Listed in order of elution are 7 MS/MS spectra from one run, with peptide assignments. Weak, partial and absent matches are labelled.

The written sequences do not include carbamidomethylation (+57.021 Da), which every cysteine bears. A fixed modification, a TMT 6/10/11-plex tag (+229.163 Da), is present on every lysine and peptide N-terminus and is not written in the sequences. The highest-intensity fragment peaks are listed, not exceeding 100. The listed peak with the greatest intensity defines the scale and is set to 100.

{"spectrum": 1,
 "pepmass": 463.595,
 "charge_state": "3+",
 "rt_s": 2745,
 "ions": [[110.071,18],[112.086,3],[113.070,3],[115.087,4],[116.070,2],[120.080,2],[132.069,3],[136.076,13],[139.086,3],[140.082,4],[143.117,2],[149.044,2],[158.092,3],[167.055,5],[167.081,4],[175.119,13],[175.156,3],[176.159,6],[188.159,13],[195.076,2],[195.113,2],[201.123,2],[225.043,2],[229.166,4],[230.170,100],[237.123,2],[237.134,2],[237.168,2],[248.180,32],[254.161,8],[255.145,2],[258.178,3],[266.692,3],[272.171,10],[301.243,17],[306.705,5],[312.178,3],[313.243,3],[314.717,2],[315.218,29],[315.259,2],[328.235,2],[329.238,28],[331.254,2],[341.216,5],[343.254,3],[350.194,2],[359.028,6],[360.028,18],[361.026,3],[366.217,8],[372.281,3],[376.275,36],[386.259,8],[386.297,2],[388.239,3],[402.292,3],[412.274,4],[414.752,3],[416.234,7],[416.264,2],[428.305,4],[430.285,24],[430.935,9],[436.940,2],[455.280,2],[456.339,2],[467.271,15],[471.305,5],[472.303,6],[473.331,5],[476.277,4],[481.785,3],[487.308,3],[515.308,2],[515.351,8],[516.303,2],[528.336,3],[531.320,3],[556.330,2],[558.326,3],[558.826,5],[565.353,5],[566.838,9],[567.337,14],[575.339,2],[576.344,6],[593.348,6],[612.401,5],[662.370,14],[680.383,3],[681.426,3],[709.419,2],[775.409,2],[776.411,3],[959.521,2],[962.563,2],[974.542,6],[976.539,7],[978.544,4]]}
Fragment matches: 112.086 immonium R-NH3 | 136.076 immonium Y | 230.170 cleaved tag | 258.178 y2-NH3^2 | 266.692 y2^2 | 301.243 a1 | 306.705 y3-NH3^2 | 315.218 y3^2 | 329.238 b1 | 376.275 y1 | 402.292 a2 | 412.274 b2-H2O | 430.285 b2 | 430.935 prec-H3PO4^3 | 481.785 y6-H3PO4^2 | 515.351 y2-NH3 | 565.353 a3 | 575.339 b3-H2O | 593.348 b3 | 612.401 y3-NH3 | 662.370 b4-H3PO4 | 962.563 y6-H3PO4
Leading candidate: VTYS(+79.97)PRK
ID confidence: 0.99

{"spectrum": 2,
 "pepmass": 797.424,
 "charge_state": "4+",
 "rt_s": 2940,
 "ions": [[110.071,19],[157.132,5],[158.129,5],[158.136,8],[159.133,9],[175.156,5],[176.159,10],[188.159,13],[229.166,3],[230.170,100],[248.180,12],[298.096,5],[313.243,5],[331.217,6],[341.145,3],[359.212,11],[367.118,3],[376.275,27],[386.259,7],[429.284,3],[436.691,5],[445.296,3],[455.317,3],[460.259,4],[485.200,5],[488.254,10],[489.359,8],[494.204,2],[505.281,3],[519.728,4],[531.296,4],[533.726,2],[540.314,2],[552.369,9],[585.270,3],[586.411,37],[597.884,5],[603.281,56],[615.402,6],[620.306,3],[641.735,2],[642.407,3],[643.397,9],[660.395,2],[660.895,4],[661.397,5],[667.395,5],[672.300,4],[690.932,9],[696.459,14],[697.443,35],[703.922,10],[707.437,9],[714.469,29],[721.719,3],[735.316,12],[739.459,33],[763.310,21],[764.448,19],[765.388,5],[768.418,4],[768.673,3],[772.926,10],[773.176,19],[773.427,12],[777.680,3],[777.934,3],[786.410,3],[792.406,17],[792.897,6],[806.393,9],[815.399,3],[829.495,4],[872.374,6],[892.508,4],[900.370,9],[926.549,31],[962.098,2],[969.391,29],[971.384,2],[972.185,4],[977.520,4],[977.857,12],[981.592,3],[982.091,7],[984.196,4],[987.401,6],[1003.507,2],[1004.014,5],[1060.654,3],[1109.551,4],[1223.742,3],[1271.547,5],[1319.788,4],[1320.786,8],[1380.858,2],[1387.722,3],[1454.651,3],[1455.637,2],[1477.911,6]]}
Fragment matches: 110.071 immonium H | 230.170 cleaved tag | 298.096 int(CH) | 331.217 a1 | 341.145 int(PDQ) | 359.212 b1 | 376.275 y1 | 445.296 int(SK) | 455.317 int(KP) | 460.259 a2 | 485.200 b6-H3PO4^2 | 488.254 b2 | 489.359 y2 | 533.726 b7-H3PO4^2 | 552.369 int(KPP) | 585.270 b3-H2O | 586.411 y3 | 603.281 b3 | 642.407 y7^2 | 643.397 int(PTSK) | 667.395 int(PKPD) | 690.932 y8^2 | 696.459 y4-H2O | 697.443 y4-NH3 | 707.437 y13^3 | 714.469 y4 | 735.316 a4 | 739.459 y9^2 | 763.310 b4 | 764.448 int(PPKPD) | 772.926 prec-H3PO4^4 | 773.176 prec-H3PO4^4 isotope | 773.427 prec-H3PO4^4 2nd isotope | 806.393 b10-H3PO4^2 | 829.495 y5 | 872.374 a5 | 892.508 int(PPKPDQ) | 900.370 b5 | 926.549 y6 | 969.391 b6-H3PO4 | 1060.654 y13^2 | 1380.858 y8 | 1477.911 y9
Leading candidate: EEDCHS(+79.97)PTSKPPKPDQPLK
ID confidence: 0.90
Could also be: EEDCHSPT(+79.97)SKPPKPDQPLK (0.05)
These differ only in where the modification sits.

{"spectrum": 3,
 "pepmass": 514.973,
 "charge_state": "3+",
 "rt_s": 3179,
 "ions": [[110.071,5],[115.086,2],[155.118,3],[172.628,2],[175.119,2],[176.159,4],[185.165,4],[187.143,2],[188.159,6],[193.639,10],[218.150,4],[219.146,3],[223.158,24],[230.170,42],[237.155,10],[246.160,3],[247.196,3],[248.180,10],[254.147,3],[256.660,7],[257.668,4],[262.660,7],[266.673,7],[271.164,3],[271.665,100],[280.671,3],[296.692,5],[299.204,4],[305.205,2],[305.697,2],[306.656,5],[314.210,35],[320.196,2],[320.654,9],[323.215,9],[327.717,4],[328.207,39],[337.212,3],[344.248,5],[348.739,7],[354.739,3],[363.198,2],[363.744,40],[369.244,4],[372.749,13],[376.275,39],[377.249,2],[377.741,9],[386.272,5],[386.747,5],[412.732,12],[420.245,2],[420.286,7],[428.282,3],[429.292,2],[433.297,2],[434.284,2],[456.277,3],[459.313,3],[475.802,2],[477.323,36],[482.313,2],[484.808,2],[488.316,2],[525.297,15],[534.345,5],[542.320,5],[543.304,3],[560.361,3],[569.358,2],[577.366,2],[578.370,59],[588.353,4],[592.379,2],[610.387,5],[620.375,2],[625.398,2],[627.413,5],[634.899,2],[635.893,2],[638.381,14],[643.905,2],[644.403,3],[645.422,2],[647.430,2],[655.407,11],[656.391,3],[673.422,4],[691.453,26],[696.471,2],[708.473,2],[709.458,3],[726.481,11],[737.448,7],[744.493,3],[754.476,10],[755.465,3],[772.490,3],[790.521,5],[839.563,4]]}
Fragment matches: 193.639 b1^2 | 230.170 cleaved tag | 237.155 b2^2 | 271.665 b3-H3PO4^2 | 320.654 b3^2 | 328.207 b4-H3PO4^2 | 376.275 y1 | 377.741 b5-H3PO4^2 | 386.272 b1 | 434.284 b6-H3PO4^2 | 456.277 b2-NH3 | 459.313 y2-H2O | 477.323 y2 | 482.313 prec-H3PO4^3 | 484.808 b7-H3PO4^2 | 542.320 b3-H3PO4 | 560.361 y3-H2O | 578.370 y3 | 655.407 b4-H3PO4 | 691.453 y4 | 754.476 b5-H3PO4 | 790.521 y5
Leading candidate: RSS(+79.97)LVITTK
ID confidence: 0.98

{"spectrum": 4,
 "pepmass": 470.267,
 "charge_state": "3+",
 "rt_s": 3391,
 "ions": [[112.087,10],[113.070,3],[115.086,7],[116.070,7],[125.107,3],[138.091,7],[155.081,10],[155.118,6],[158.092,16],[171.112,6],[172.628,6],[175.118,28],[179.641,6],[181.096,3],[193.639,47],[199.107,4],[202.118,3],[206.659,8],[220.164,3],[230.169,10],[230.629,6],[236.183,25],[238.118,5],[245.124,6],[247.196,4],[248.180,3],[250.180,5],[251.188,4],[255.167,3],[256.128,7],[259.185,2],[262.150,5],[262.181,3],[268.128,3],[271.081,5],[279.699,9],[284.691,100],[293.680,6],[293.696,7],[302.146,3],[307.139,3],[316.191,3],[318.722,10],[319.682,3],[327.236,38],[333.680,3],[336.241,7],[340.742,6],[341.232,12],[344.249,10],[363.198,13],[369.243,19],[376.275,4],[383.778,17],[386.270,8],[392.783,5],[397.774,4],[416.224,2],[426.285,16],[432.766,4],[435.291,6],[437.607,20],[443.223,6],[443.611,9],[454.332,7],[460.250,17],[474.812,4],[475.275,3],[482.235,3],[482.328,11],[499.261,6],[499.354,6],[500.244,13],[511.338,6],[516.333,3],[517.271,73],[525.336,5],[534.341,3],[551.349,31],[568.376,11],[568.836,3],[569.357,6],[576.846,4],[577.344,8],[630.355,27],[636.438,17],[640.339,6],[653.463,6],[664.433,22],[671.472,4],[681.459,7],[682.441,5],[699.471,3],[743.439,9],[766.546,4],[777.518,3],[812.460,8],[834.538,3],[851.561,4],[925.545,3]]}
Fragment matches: 112.087 immonium R-NH3 | 155.081 int(GP) | 158.092 y1-NH3 | 171.112 int(IG) | 175.118 y1 | 181.096 int(PT-H2O) | 193.639 b1^2 | 199.107 int(PT) | 230.169 cleaved tag | 230.629 y4^2 | 238.118 int(GPT-H2O) | 245.124 y2-NH3 | 250.180 b2^2 | 256.128 int(GPT) | 262.150 y2 | 284.691 b3-H3PO4^2 | 333.680 b3^2 | 341.232 b4-H3PO4^2 | 363.198 y3 | 386.270 b1 | 397.774 b5-H3PO4^2 | 426.285 b6-H3PO4^2 | 437.607 prec-H3PO4^3 | 443.223 y4-NH3 | 460.250 y4 | 474.812 b7-H3PO4^2 | 475.275 b6^2 | 482.328 b2-NH3 | 499.261 y5-H2O | 499.354 b2 | 500.244 y5-NH3 | 517.271 y5 | 525.336 b8-H3PO4^2 | 568.376 b3-H3PO4 | 630.355 y6 | 681.459 b4-H3PO4 | 743.439 y7 | 812.460 y8-H3PO4 | 851.561 b6-H3PO4 | 925.545 y9-H3PO4
Leading candidate: RLS(+79.97)IIGPTSR
ID confidence: 0.99

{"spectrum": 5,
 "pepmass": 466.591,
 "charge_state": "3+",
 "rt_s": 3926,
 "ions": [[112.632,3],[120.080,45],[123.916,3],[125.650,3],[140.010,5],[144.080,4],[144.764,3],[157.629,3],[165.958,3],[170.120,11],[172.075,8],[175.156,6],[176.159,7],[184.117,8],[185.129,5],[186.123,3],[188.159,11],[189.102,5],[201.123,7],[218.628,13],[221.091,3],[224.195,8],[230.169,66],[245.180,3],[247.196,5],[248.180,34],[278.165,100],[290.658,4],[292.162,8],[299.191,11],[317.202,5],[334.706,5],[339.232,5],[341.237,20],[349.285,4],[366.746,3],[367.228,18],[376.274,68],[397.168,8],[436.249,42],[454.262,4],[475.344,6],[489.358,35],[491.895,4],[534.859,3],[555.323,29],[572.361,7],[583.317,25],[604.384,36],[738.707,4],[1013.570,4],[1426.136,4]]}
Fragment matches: 120.080 immonium F | 184.117 b1^2 | 218.628 b2-H3PO4^2 | 230.169 cleaved tag | 245.180 y2^2 | 292.162 b3-H3PO4^2 | 339.232 a1 | 367.228 b1 | 376.274 y1 | 436.249 b2-H3PO4 | 489.358 y2 | 583.317 b3-H3PO4 | 604.384 y3
Leading candidate: HS(+79.97)FLDLK
ID confidence: 0.70
Could also be: HS(+79.97)FIDLK (0.30)
I/L variants: identical fragment masses.

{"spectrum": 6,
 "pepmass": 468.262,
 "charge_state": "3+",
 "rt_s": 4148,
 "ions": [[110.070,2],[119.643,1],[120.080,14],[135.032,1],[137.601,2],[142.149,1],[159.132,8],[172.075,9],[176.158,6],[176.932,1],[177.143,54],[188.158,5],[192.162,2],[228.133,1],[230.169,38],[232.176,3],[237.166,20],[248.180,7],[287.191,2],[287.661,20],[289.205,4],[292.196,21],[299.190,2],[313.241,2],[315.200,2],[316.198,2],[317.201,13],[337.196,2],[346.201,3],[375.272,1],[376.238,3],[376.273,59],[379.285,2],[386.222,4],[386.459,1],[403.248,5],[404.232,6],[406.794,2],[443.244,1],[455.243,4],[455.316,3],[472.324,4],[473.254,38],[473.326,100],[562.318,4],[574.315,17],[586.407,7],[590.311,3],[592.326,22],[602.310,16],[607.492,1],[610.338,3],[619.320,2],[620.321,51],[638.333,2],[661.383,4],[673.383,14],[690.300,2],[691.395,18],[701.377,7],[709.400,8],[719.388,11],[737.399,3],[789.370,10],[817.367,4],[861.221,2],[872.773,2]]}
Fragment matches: 120.080 immonium F | 230.169 cleaved tag | 237.166 y2^2 | 289.205 a1 | 317.201 b1 | 376.238 a2 | 376.273 y1 | 386.222 b2-H2O | 404.232 b2 | 455.316 y2-H2O | 473.254 b3-H3PO4 | 473.326 y2 | 586.407 y3 | 620.321 b4-H3PO4 | 719.388 b5-H3PO4 | 789.370 a5 | 817.367 b5
Leading candidate: SSS(+79.97)FVLPK
ID confidence: 0.98

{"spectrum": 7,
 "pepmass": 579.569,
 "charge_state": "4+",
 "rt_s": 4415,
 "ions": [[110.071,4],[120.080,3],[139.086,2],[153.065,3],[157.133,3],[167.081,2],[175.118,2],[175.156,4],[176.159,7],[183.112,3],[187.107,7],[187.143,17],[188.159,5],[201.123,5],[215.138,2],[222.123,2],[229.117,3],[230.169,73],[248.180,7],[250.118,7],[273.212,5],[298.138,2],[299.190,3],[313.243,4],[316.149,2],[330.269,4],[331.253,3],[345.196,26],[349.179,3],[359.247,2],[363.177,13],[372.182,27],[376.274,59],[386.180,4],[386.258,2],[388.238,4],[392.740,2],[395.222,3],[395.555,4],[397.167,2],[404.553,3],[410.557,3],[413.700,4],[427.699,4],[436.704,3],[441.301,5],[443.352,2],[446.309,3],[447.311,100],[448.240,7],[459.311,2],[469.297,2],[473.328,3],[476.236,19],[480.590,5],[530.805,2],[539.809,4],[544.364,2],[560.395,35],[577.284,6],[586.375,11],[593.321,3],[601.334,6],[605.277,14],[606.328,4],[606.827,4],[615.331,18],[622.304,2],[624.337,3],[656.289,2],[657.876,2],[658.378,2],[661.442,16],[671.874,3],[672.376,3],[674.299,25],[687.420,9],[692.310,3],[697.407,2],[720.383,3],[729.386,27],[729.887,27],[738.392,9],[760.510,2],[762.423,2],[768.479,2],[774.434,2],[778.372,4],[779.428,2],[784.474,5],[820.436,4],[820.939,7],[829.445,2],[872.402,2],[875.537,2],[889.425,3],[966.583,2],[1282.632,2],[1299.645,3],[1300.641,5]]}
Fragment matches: 183.112 int(VT-H2O) | 187.143 int(TL-CO) | 201.123 int(VT) | 215.138 int(TL) | 229.117 int(LD) | 230.169 cleaved tag | 298.138 int(DVT-H2O) | 316.149 int(DVT) | 345.196 b1 | 359.247 y1-NH3 | 376.274 y1 | 441.301 int(TK-H2O) | 447.311 y2 | 448.240 a2 | 459.311 int(TK) | 476.236 b2 | 560.395 y3 | 577.284 a3 | 586.375 int(KLD) | 605.277 b3 | 615.331 b7-H3PO4^2 | 661.442 y4 | 671.874 b8-H3PO4^2 | 672.376 b8-H3PO4^2 isotope | 674.299 b4-H3PO4 | 687.420 int(TKLD) | 729.386 b9-H3PO4^2 | 729.887 b9-H3PO4^2 isotope | 760.510 y5 | 778.372 b9^2 | 784.474 int(PTKLD) | 829.445 b11-H3PO4^2 | 872.402 b6-H3PO4 | 875.537 y6
Leading candidate: DMES(+79.97)PTKLDVTLAK
ID confidence: 0.70
Could also be: DMESPT(+79.97)KLDVTLAK (0.30)
These differ only in where the modification sits.

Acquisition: The sample material stems from Homo sapiens. Sample details: strain: KKU-213; material: biliary tract cancer cells; extract: IMAC phosphopeptide enrichment. The digest was prepared with trypsin. Instrument of acquisition: Q Exactive.